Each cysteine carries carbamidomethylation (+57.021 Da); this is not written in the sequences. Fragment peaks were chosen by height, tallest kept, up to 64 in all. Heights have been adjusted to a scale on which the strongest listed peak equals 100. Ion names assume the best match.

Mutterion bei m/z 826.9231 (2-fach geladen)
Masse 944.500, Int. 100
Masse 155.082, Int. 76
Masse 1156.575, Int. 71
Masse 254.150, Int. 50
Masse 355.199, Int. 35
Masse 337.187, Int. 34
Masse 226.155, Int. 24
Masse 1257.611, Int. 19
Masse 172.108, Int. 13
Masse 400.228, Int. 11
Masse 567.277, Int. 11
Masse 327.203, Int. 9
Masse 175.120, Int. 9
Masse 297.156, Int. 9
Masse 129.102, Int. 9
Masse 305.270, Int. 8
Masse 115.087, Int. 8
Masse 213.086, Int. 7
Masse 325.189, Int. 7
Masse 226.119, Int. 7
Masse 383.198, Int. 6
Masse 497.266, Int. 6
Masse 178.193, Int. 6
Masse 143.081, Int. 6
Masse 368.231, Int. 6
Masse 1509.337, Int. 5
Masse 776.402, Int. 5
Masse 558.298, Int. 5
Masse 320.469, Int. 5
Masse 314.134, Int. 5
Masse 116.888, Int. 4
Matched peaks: 175.12 y1 | 400.23 y3 | 558.30 y5 | 776.40 y7 | 944.50 y9 | 1156.58 y11 | 1257.61 y12 | 143.08 b2 | 297.16 b4 | 497.27 b6 | 383.20 y3-17 | 115.09 a2 | 155.08 int PG | 213.09 int PD | 226.12 int PQ | 254.15 int PGV | 314.13 int TPD | 325.19 int APGV | 355.20 int PGVT | 567.28 int PGVTPD
Proposed sequence: AAPGVTPDPAAFSAPQR
Confidence: 99%
Alternatives: none
Formula: C73H113N21O23; Calculated mass: 1651.8318 Da; Cleavages seen: 9 of 16; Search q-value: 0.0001; Protein's organism: Cupriavidus necator

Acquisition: Source organism: Cupriavidus necator H16. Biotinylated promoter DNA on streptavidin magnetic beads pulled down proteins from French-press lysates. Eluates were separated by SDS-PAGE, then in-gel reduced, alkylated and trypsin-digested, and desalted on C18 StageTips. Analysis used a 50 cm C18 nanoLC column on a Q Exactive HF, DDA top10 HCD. Conditions of this sample: strain: Re2058/pCB113 (derived from H16); material: promoter pull-down eluate from crude protein extract; medium: mineral salts medium with canola oil and urea; treatment: promoter DNA pull-down. Protease used: trypsin. Recorded on Q Exactive HF. Fragment peaks have been charge-reduced to 1+ wherever their charge could be determined.